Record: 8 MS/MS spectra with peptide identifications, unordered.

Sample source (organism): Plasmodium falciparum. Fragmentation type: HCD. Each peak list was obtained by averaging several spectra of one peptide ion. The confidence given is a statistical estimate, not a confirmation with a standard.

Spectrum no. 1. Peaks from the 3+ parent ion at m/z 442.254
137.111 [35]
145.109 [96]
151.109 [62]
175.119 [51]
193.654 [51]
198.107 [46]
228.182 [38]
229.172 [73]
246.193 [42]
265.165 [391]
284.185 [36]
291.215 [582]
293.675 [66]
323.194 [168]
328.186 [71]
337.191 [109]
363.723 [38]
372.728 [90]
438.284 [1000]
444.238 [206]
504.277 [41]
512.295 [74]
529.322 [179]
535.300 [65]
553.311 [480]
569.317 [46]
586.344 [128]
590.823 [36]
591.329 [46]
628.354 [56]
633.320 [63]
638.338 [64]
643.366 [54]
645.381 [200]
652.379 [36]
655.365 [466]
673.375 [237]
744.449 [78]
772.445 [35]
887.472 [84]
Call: [iTRAQ4plex]-RLDGSVDFK[iTRAQ4plex]
Confidence: firm
Calculated mass: 1323.7390 Da
Intensity explained: 82%
What each peak is:
whole tag 145.109
b1^2+ 151.109
b3^2+ 265.165
y1 291.215
b4^2+ 293.675
b5-H2O^2+ 328.186
b5^2+ 337.191
y2 438.284
b7^2+ 444.238
b3-NH3 512.295
b3 529.322
y3-H2O 535.300
y3 553.311
b4-NH3 569.317
b4 586.344
a5 645.381
y4 652.379
b5-H2O 655.365
b5 673.375
a6 744.449
b6 772.445
b7 887.472

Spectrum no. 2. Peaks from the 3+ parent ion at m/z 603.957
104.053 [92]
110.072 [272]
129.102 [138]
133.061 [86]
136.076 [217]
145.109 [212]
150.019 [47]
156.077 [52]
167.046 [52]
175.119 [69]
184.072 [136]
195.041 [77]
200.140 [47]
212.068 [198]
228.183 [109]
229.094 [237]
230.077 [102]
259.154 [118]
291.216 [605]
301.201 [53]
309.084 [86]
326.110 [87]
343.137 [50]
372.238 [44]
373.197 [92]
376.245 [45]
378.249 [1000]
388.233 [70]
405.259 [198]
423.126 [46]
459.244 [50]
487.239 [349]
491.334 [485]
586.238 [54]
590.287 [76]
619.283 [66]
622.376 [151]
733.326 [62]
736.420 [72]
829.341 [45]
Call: [iTRAQ4plex]-NNNMNNNNNMISK[iTRAQ4plex]
Confidence: firm
Calculated mass: 1808.8501 Da
Intensity explained: 59%
What each peak is:
Imm-M 104.053
whole tag 145.109
int(NN) 229.094
b1 259.154
y1 291.216
int(NNN) 343.137
b2 373.197
y2 378.249
a3 459.244
b3 487.239
y3 491.334
y4 622.376
y5 736.420
b6-NH3 829.341

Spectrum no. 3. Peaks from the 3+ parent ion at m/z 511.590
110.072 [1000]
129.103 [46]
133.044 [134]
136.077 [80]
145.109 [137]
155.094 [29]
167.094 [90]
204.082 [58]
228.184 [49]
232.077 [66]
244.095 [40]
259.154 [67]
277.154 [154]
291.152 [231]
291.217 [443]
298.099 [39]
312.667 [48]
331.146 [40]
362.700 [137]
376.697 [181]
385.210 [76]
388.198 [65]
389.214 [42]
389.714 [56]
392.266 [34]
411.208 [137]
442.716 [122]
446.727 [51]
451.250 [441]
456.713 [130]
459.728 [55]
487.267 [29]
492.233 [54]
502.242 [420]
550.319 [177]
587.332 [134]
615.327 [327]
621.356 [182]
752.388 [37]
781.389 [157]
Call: [iTRAQ4plex]-NENIHC[Carbamidomethyl]AVC[Carbamidomethyl]K[iTRAQ4plex]
Confidence: firm
Calculated mass: 1531.7479 Da
Intensity explained: 76%
What each peak is:
Imm-H 110.072
Imm-C(cam) 133.044
whole tag 145.109
int(C[Carbamidomethyl]A-CO) 204.082
int(C[Carbamidomethyl]A) 232.077
int(EN) 244.095
b1 259.154
y1 291.217
int(HC[Carbamidomethyl]) 298.099
int(C[Carbamidomethyl]AV) 331.146
b5^2+ 376.697
b2 388.198
y2 451.250
b6^2+ 456.713
y6^2+ 459.728
b7^2+ 492.233
b3 502.242
y3 550.319
a4 587.332
b4 615.327
y4 621.356
b5 752.388
y5 781.389

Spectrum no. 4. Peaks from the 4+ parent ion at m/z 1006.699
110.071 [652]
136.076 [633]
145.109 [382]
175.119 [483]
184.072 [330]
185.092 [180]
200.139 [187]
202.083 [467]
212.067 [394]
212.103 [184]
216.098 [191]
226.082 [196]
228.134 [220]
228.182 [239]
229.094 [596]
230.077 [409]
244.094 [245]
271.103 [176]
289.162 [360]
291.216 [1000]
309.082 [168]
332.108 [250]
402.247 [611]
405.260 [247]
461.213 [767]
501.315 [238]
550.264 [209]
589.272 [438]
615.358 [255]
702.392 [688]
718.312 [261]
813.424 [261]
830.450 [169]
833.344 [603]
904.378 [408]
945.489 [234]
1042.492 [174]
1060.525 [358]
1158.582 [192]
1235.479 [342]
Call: [iTRAQ4plex]-SNDQEDATDDVVENSRDDNNSLSNSVDNQSNVLNR
Confidence: good
Calculated mass: 4022.7680 Da
Intensity explained: 66%
What each peak is:
whole tag 145.109
y1 175.119
int(NS-H2O) 184.072
int(LN-CO) 200.139
int(NS) 202.083
int(QS) 216.098
int(LN) 228.134
int(NN) 229.094
int(ND) 230.077
int(DQ) 244.094
y2 289.162
int(TDD) 332.108
y3 402.247
b3 461.213
y4 501.315
b4 589.272
y5 615.358
y6 702.392
b5 718.312
y7-NH3 813.424
y7 830.450
b6 833.344
b7 904.378
y9-NH3 1042.492
y10 1158.582
b10 1235.479

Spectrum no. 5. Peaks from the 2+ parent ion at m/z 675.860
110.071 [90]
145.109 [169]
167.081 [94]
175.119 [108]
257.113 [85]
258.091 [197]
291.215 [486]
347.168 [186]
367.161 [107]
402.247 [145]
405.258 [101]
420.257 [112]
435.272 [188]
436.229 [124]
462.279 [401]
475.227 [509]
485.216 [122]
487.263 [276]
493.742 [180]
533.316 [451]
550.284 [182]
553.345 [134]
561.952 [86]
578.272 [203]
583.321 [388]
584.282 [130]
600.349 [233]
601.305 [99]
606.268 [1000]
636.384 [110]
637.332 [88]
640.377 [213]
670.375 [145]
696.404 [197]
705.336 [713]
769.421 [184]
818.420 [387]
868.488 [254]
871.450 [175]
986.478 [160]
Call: [iTRAQ4plex]-NVENISDLFR
Confidence: good
Calculated mass: 1349.7061 Da
Intensity explained: 11%
What each peak is:
whole tag 145.109
y1 175.119
y3 435.272
b3 487.263
b4-NH3 584.282
b4 601.305
y5 637.332

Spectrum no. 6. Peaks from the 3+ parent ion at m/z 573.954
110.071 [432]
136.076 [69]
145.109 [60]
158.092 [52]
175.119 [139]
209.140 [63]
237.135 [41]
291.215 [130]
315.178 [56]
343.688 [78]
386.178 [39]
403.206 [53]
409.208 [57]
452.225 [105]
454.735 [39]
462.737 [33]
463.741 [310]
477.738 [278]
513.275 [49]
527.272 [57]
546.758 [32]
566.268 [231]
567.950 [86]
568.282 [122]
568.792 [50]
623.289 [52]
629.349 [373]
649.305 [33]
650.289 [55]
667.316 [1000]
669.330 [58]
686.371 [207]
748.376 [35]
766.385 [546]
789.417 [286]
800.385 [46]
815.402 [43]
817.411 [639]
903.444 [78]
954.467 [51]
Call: [iTRAQ4plex]-RVNDGMHVTYNNR
Confidence: firm
Calculated mass: 1718.8393 Da
Intensity explained: 88%
What each peak is:
Imm-H 110.071
Imm-Y 136.076
whole tag 145.109
y1-NH3 158.092
y1 175.119
int(HV-CO) 209.140
int(HV) 237.135
b4^2+ 315.178
b5^2+ 343.688
y3-NH3 386.178
y3 403.206
b6^2+ 409.208
y7^2+ 452.225
b7^2+ 477.738
b8^2+ 527.272
y4 566.268
parent-H2O^3+ 567.950
parent-NH3^3+ 568.282
b9-H2O^2+ 568.792
b4 629.349
y5-H2O 649.305
y5-NH3 650.289
y5 667.316
b5 686.371
y6-H2O 748.376
y6 766.385
a6 789.417
b6-NH3 800.385
b6 817.411
y7 903.444
b7 954.467

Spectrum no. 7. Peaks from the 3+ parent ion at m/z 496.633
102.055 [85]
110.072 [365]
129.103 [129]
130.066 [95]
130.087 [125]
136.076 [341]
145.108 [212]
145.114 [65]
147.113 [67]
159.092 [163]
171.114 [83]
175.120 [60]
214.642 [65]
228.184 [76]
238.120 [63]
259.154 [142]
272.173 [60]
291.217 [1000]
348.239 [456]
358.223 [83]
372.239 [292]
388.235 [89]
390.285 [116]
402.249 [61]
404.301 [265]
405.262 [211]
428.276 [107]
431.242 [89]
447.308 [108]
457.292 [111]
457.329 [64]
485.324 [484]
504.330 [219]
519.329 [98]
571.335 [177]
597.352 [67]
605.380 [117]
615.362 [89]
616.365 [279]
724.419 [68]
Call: [iTRAQ4plex]-NILMIGPTGVGK[iTRAQ4plex]
Confidence: firm
Calculated mass: 1486.8785 Da
Intensity explained: 52%
What each peak is:
whole tag 145.108
int(IG) 171.114
b1 259.154
y1 291.217
y2 348.239
int(ILM) 358.223
b2 372.239
y3 447.308
a3 457.329
b3 485.324
y4 504.330
y5 605.380
b4 616.365

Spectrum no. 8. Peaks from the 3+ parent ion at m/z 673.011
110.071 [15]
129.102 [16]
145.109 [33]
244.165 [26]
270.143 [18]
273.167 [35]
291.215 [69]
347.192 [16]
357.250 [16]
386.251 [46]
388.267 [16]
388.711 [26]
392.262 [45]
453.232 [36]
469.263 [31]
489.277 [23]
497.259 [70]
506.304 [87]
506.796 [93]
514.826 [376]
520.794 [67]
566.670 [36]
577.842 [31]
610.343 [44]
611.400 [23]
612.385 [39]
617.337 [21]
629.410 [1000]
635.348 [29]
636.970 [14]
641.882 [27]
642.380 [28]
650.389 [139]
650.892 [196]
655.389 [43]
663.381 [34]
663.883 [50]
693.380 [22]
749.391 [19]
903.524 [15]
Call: [iTRAQ4plex]-NTHLTTLDNNNENTK[iTRAQ4plex]
Confidence: firm
Calculated mass: 2016.0116 Da
Intensity explained: 18%
What each peak is:
Imm-H 110.071
whole tag 145.109
y1 291.215
b5-H2O^2+ 347.192
y2 392.262
a3 469.263
y3-NH3 489.277
b3 497.259
y3 506.304
b4 610.343
y4-H2O 617.337
y4 635.348
b5-H2O 693.380
y5 749.391